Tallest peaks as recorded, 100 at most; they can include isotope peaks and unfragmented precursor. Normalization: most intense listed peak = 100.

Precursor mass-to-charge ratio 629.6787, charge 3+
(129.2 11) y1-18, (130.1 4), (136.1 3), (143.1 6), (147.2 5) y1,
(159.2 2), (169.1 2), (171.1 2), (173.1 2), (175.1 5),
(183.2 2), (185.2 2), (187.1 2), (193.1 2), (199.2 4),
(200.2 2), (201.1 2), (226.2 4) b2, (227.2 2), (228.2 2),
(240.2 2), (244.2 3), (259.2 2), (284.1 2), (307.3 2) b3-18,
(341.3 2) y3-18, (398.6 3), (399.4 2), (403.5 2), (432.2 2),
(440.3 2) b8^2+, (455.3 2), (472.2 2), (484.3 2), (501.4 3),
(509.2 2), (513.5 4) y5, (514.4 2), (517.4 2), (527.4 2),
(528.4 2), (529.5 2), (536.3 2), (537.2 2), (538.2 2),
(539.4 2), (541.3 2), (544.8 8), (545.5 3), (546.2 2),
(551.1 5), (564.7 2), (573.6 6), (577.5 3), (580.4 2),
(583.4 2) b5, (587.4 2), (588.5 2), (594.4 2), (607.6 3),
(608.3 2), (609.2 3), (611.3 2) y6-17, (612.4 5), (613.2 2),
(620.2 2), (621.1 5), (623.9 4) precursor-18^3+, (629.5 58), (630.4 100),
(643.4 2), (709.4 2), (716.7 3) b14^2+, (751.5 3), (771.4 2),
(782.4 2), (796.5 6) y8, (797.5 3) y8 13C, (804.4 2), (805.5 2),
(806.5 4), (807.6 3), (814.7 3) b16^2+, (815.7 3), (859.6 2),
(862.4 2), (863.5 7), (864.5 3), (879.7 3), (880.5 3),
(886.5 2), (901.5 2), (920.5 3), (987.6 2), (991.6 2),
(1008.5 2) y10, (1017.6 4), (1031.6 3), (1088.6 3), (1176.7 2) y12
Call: KPVEEKPAPDPADGPVIK - secure
Modifications: none | Elemental formula: C85H139N21O27 | Calculated monoisotopic mass: 1886.0149 Da | Explained intensity: 13% | Bonds covered: 9 of 17 | Species: Exaiptasia diaphana | Neutral mass: 1886.014 Da

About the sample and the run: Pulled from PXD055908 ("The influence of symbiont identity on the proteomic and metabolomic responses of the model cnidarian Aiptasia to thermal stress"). Sample: Exaiptasia diaphana. Sample details: material: host tissue fraction (symbionts removed). Proteins were proteolysed with trypsin. The mass spectrometer used was Orbitrap Fusion Lumos, with HCD as the fragmentation method. Fragment masses are of low resolution, good to about 0.5 m/z.